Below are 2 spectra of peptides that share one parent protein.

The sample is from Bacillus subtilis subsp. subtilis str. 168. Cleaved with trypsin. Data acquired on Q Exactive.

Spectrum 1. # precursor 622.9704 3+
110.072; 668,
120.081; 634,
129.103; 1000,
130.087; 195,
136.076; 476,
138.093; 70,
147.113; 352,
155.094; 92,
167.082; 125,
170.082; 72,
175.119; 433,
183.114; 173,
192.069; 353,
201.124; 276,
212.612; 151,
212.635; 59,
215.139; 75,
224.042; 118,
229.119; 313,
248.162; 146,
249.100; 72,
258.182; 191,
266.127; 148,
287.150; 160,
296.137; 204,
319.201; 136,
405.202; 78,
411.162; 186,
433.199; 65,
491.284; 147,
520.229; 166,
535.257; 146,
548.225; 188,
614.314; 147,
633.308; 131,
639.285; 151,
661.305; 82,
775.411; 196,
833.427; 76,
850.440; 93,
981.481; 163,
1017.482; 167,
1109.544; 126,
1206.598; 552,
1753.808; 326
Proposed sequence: IDASHHPFEENVATTAK
Chance of being right: 99%
Annotation: 110.072: imm. H, 120.081: imm. F, 129.103: y1-18, 130.087: y1-17, 147.113: y1, 201.124: a2, 229.119: b2, 296.137: internal-ASH, 319.201: y3, 411.162: internal-DASH, 491.284: y5, 633.308: a6, 639.285: b11^2, 661.305: b6, 833.427: y8, 1109.544: y10, 1206.598: y11, 1753.808: y16

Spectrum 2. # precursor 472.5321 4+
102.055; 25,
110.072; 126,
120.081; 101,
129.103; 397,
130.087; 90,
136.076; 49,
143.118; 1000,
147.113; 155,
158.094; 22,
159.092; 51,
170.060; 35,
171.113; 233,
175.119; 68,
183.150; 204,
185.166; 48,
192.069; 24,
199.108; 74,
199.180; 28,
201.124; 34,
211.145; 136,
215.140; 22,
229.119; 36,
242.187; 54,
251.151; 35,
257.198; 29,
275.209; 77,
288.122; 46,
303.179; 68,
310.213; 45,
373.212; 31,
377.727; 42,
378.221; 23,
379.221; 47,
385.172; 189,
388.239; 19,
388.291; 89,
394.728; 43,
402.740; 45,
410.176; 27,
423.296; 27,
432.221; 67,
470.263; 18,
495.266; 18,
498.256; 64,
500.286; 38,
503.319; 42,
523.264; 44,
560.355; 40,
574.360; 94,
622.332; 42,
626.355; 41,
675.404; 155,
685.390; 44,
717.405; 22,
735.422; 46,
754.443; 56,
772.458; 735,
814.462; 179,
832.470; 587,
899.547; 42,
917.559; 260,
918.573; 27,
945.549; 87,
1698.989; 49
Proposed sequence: GLPLVLHGGTGIPTADIKK
Chance of being right: 99%
Annotation: 110.072: imm. H, 129.103: y1-18, 130.087: y1-17, 143.118: a2, 147.113: y1, 171.113: b2, 183.150: internal-LP-28, 199.108: internal-PT, 201.124: internal-DI-28, 211.145: internal-LP, 229.119: internal-DI, 242.187: internal-IK, 251.151: internal-LH, 257.198: y2-18, 275.209: y2, 288.122: internal-TAD, 310.213: internal-PLV, 377.727: y7-18^2, 378.221: y7-17^2, 385.172: internal-PTAD, 388.291: y3, 423.296: internal-LPLV, 498.256: internal-PTADI, 503.319: y4, 560.355: internal-PLVLH, 574.360: y5, 626.355: internal-PTADIK, 675.404: y6, 754.443: y7-18, 772.458: y7, 917.559: a10, 945.549: b10, 1698.989: y17-18

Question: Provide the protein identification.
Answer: Probable fructose-bisphosphate aldolase (fbaA, P13243).

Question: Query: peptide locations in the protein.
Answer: IDASHHPFEENVATTAK (106-122), GLPLVLHGGTGIPTADIKK (203-221).

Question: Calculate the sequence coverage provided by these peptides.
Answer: 13% of the protein: 36 of 285 residues.